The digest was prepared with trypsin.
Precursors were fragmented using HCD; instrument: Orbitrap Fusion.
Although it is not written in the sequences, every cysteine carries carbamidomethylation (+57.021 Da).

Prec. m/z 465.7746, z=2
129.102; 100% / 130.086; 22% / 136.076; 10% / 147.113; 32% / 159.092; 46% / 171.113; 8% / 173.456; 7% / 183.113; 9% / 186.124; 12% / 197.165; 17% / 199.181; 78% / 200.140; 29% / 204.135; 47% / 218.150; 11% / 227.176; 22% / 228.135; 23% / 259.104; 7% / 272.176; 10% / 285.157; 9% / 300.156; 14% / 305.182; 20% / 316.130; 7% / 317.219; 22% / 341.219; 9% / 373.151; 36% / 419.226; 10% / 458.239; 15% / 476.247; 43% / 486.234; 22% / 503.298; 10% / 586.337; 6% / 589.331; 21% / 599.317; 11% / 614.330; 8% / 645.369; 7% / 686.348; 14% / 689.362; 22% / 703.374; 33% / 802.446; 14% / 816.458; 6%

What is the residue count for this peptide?
Peptide length = 8 residues.

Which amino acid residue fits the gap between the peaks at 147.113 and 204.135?
Between the peaks lies a gap of 57.022, matching glycine (G), for which the residue mass is 57.021.

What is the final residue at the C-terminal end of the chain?
K, that is, lysine.

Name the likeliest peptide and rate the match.
KLGEWIGK
Probability correct: 0.98

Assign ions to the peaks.
y1 147.113, y2 204.135, y3 317.219, y4 503.298, y6 689.362, y7 802.446, b5 614.330, y1-H2O 129.102, y1-NH3 130.086, y2-H2O 186.124, a5 586.337, LGE internal 300.156, GEW internal 373.151, LGEW internal 486.234, immonium W 159.092
Probably mixed in: LLNLGNSAK, 2+, precursor 465.27. Ions: y2 218.150, b2 227.176, y3 305.182, b3 341.219, y4 419.226, y5 476.247, y6 589.331, y7 703.374, y8 816.458